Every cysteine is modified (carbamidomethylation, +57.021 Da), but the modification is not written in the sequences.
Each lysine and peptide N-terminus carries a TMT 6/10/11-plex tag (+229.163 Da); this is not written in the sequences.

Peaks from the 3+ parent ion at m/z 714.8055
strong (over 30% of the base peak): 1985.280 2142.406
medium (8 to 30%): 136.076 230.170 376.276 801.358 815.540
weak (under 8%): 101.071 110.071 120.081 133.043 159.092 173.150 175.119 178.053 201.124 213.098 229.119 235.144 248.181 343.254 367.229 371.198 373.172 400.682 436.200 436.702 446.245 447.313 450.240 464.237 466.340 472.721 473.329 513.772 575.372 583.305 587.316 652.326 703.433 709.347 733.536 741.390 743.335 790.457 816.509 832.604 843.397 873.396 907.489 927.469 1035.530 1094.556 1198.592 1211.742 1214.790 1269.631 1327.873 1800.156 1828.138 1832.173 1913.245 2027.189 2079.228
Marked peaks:
- y1, 376.276
- y2, 733.536
- y3, 832.604
- y4 2+, 466.340
- y7, 1214.790
- y8, 1327.873
- y10, 1800.156
- b1, 343.254
- b3, 815.540
- b7, 1211.742
- prec, 2142.406
- tag ion, 230.170
Best match: LKDIGPEVVKK
Estimated probability: 90%
Other candidates: none found
Precursor mass error: -0.6 ppm
Explained intensity: 43%
Residues whose order the peaks leave open: K2-D3, G5-E7

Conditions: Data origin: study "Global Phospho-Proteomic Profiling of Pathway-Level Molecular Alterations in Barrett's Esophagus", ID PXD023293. Organism: Homo sapiens. Sample conditions: material: esophageal biopsy; multiplexed: Barrett's esophagus, paired adjacent normal and non-Barrett's control biopsies. Protease used: trypsin. The data come from Q Exactive HF-X. The peak lists were processed by MaxQuant, which moves fragments of known charge to their 1+ m/z.